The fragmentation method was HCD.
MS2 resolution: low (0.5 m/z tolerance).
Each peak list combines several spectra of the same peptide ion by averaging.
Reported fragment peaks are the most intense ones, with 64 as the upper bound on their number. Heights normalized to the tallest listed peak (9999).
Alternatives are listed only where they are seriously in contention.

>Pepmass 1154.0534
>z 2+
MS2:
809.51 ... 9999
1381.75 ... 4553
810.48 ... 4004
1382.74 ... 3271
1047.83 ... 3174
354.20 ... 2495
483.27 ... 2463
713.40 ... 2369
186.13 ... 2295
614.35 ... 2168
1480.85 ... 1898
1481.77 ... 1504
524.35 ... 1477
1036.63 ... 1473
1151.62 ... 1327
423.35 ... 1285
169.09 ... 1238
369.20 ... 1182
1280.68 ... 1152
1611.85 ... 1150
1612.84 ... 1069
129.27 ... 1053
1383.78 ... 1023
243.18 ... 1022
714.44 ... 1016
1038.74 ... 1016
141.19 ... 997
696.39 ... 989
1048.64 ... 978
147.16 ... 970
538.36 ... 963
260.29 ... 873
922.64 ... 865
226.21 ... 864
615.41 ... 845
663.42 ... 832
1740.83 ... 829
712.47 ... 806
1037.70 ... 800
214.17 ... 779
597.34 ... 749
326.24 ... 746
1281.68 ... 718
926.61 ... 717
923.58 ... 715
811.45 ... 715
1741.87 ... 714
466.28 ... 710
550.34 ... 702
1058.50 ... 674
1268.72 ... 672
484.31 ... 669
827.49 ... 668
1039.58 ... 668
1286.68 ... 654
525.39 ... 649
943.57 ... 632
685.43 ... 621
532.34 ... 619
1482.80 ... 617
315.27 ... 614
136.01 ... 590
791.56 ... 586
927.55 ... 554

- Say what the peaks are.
  147.16: y1 +K, 260.29: y2 +L, 423.35: y3 +Y, 524.35: y4 +T, 712.47: y6 +GM, 809.51: y7 +P, 922.64: y8 +L, 1036.63: y9 +N, 1151.62: y10 +D, 1280.68: y11 +E, 1381.75: y12 +T, 1480.85: y13 +V, 1611.85: y14 +M, 1740.83: y15 +E, 1047.83: y19^2, 214.17: b2 +NV, 696.39: b7, 827.49: b8 +M, 926.61: b9 +V, 129.27: y1-H2O, 243.18: y2-NH3, 791.56: y7-H2O, 1038.74: y19-H2O^2, 550.34: b6-NH3, 186.13: a2, 354.20: a4, 136.01: imm. Y, 525.39: y4 iso1, 810.48: y7 iso1, 1037.70: y9 iso1, 1281.68: y11 iso1, 1382.74: y12 iso1, 1612.84: y14 iso1, 1741.87: y15 iso1

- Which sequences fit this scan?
  NVPAGQEMVTEDNLPGMTYLK (prob. 0.99)

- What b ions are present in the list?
  b2, b7, b8 and b9.

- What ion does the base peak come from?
  The peak at m/z 809.51 is y7: the last 7 residues (PGMTYLK), charge 1+.

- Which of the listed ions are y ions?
  y1, y2, y3, y4, y6, y7, y8, y9, y10, y11, y12, y13, y14, y15 and y19.

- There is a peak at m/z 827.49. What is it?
  The peak at m/z 827.49 is the ion b8, which here means the first 8 residues (NVPAGQEM), charge 1+.